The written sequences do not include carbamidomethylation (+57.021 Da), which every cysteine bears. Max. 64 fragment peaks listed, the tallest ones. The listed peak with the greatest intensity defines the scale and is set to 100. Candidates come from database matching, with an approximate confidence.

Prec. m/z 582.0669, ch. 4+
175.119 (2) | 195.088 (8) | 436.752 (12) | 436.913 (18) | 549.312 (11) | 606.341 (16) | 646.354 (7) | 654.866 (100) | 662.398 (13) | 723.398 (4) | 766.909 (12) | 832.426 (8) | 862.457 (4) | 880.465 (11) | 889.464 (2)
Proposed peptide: HGLAGLLMSHPPLEDRIEALR
Assignment confidence: 90%
Mods: none; Theoretical neutral mass: 2324.2423 Da; Precursor mass error: -1.6 ppm; Backbone bonds with an ion: 9 of 20; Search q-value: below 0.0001
Marked peaks: 175.119 = y1, 436.752 = y7++, 606.341 = y10++, 654.866 = y11++, 436.913 = y11+++, 723.398 = y12++, 766.909 = y13++, 832.426 = y14++, 195.088 = b2, 549.312 = b6, 662.398 = b7, 880.465 = b9, 646.354 = y11-NH3++, 862.457 = b9-H2O

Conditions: Source organism: Pseudomonas putida KT2440. Conditions of this sample: strain: PaW85 (KT2440 isogenic); material: whole cells; genotype: wild type; medium: M9 glucose + casamino acids; time: mid-log phase. Protein cleavage by trypsin. Instrument: LTQ Orbitrap XL.